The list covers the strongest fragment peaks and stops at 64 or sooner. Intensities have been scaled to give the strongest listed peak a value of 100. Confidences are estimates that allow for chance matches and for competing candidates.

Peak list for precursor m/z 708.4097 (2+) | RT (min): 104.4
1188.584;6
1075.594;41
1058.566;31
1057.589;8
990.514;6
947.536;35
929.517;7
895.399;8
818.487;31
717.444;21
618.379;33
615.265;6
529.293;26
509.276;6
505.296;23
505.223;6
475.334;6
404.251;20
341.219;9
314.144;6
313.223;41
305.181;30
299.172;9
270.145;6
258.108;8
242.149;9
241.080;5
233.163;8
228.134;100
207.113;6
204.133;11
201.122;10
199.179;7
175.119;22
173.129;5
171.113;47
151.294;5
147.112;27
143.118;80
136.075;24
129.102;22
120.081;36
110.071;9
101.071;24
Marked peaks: y1 +K = 147.11 | y2 +G = 204.13 | y3 +T = 305.18 | y4 +V = 404.25 | y5 +T = 505.30 | y6 +L = 618.38 | y7 +V = 717.44 | y8 +T = 818.49 | y9 +E = 947.54 | y10 +Q = 1075.59 | b2 +VA = 171.11 | b3 +G = 228.13 | b4 +I = 341.22 | y1-H2O = 129.10 | y10-H2O = 1057.59 | y10-NH3 = 1058.57 | y10-H2O^2 = 529.29 | a2 = 143.12 | a4 = 313.22 | int(TV-CO) = 173.13 | int(TV) = 201.12 | int(IQ) = 242.15 | int(QE) = 258.11 | int(GIQ) = 299.17 | imm(Q) = 101.07
Call: VAGIQETVLTVTGK
Confidence in the match: 99%
Modified residues: none | Matched intensity: 79% | Backbone bonds with an ion: 12 of 13 | Protein: Supervillin (Svil, Q8K4L3) | Organism: Mus musculus | Neutral mass: 1414.805 Da | Stretches of unproven order: V1-A2

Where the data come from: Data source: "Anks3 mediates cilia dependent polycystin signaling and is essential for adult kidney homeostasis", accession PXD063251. The sample derives from Mus musculus. The study asks how Anks3 mediates cilia-dependent polycystin signaling in the kidney. Anks3 was immunoprecipitated from primary kidney cell cultures of an inducible Pkd1 conditional mouse line, with (Pkd1 knockout) or without (wild type) in vitro doxycycline induction, three mice each. The Anks3 interactors and phosphorylation changes were compared by label-free proteomics. Conditions of this sample: strain: Pkd1 flox/flox; Pax8rtTA; TetOCre; material: primary kidney cell culture; extract: anti-Anks3 immunoprecipitate, 75 kDa gel band. Enzyme: trypsin. Recorded on Q Exactive Plus.